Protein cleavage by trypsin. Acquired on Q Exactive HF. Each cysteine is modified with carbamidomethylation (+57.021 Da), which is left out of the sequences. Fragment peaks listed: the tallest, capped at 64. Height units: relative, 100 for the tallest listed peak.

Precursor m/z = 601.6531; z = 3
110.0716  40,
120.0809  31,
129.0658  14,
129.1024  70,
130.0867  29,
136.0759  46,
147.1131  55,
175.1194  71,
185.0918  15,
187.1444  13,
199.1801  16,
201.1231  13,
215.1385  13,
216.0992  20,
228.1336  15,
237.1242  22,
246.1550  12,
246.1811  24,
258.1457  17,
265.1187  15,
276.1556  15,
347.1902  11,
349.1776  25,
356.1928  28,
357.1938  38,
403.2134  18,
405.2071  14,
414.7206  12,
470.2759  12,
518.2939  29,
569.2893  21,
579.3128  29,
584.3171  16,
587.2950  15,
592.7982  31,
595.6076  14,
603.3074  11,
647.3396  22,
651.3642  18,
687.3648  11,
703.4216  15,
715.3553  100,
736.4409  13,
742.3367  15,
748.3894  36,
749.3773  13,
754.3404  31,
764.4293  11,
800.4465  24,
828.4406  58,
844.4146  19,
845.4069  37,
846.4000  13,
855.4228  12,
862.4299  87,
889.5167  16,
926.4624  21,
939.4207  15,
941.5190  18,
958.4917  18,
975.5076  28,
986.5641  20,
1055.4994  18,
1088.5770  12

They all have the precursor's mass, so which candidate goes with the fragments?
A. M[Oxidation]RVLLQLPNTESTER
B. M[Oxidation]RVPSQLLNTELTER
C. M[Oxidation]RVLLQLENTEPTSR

B = M[Oxidation]RVPSQLLNTELTER.

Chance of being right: 99%
Peak labels: 175.1194 [y(1)], 185.0918 [internal-PS], 187.1444 [internal-LT-28], 215.1385 [internal-LT], 216.0992 [internal-SQ], 228.1336 [internal-LN], 349.1776 [b(6)-18^2], 403.2134 [b(3)], 405.2071 [y(3)], 414.7206 [b(7)^2], 518.2939 [y(4)], 569.2893 [b(5)-18], 587.2950 [b(5)], 647.3396 [y(5)], 687.3648 [a(6)], 715.3553 [b(6)], 748.3894 [y(6)], 800.4465 [a(7)], 828.4406 [b(7)], 844.4146 [y(7)-18], 845.4069 [y(7)-17], 862.4299 [y(7)], 941.5190 [b(8)], 958.4917 [y(8)-17], 975.5076 [y(8)], 1088.5770 [y(9)]